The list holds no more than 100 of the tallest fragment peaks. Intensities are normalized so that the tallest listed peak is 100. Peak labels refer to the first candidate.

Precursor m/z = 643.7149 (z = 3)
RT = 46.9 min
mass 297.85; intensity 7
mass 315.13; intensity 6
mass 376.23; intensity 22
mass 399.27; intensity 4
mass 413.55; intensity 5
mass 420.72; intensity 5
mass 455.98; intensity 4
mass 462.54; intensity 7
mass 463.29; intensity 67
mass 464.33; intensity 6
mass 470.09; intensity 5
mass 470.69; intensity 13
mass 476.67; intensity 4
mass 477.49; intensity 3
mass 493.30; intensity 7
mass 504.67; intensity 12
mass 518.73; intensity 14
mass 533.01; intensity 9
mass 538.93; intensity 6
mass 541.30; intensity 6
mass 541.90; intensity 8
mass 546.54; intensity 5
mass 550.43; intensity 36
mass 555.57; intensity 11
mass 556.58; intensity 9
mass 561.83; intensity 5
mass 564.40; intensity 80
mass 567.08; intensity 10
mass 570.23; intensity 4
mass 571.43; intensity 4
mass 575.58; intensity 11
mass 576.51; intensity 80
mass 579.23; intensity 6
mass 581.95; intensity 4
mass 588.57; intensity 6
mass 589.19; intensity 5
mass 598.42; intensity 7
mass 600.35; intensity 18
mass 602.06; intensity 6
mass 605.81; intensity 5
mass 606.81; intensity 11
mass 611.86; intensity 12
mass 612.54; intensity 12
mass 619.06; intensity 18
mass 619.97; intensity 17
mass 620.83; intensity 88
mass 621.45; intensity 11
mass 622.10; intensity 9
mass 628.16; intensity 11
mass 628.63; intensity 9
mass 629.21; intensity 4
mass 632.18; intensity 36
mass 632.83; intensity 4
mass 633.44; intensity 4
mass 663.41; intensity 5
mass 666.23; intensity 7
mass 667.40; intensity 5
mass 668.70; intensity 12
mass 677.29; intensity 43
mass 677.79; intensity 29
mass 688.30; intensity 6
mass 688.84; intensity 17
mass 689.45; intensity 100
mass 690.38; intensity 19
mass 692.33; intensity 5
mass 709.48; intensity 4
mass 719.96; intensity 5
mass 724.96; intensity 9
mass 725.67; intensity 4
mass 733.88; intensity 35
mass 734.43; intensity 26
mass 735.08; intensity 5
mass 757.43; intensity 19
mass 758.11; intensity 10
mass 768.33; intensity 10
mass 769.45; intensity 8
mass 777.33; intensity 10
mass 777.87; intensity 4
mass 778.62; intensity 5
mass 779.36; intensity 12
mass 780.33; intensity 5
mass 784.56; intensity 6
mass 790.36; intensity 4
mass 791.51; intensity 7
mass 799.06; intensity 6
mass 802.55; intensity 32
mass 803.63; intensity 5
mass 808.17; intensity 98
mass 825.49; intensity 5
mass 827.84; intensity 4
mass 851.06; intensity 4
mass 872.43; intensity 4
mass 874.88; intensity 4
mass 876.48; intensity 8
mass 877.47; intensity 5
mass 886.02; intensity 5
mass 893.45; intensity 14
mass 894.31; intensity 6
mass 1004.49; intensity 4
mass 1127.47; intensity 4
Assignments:
376.23,y1
463.29,y2
576.51,y3
689.45,y4
802.55,y5
632.18,y9²⁺
688.84,y10²⁺
757.43,y11²⁺
808.17,y12²⁺
315.13,b2
666.23,b5
779.36,b6
893.45,b7
1127.47,b9
564.40,b9²⁺
620.83,b10²⁺
677.29,b11²⁺
733.88,b12²⁺
777.33,b13²⁺
784.56,y5-H2O
611.86,b10-H2O²⁺
724.96,b12-H2O²⁺
518.73,y7²⁺ or b13³⁺
464.33,y2 13C
690.38,y4 13C
780.33,b6 13C
803.63,y5 13C
894.31,b7 13C
Candidate: WQTHLINPHIILSK[+229.1629] (prob. 99%)
Mods: a TMT 6/10/11-plex tag on K14
Chemical formula: C88[13C]4H146N23[15N]O21
Calculated mass: 1928.1199 Da
Share of listed intensity explained: 60%
Cleavages seen: 11 of 13
Source protein: Ribosome-associated factor Y (yfiA, P0AD51)
Measured neutral mass: 1928.123 Da

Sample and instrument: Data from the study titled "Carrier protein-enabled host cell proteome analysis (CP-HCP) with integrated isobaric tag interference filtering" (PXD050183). Sample source (organism): Escherichia coli. Sample details: strain: DH5-alpha; material: cell lysate digest; medium: LB broth. enzyme=trypsin. Data were collected with CID fragmentation on Orbitrap Fusion. Fragment m/z values are accurate only to about 0.5.